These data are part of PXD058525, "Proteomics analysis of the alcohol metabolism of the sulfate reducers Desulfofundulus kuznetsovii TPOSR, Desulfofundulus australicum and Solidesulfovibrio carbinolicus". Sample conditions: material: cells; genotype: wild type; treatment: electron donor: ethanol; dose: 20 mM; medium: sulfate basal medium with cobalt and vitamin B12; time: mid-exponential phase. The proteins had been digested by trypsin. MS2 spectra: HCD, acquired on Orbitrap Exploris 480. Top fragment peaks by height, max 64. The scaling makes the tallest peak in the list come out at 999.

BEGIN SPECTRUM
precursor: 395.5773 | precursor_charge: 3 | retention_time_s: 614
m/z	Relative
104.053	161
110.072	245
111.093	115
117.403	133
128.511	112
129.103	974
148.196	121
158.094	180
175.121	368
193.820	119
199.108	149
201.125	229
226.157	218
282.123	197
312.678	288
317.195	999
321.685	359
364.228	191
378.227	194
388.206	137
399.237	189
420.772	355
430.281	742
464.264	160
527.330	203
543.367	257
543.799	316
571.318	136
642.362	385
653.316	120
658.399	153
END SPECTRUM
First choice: RIEKDLIAAR - near certain, 99%
Calculated monoisotopic mass: 1183.7037 Da
Share of listed intensity explained: 51%
Backbone bonds with an ion: 6 of 9
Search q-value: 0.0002
Neutral mass: 1183.710 Da
Residues whose order the peaks leave open: R1-E3
Peak assignments: 158.094 = y(1)-NH3+ | 175.121 = y(1)+ | 312.678 = b(5)-H2O++ | 317.195 = y(3)+ | 321.685 = b(5)++ | 378.227 = b(6)++ | 399.237 = b(3)+ | 430.281 = y(4)+ | 527.330 = b(4)+ | 543.367 = y(5)+ | 642.362 = b(5)+ | 658.399 = y(6)+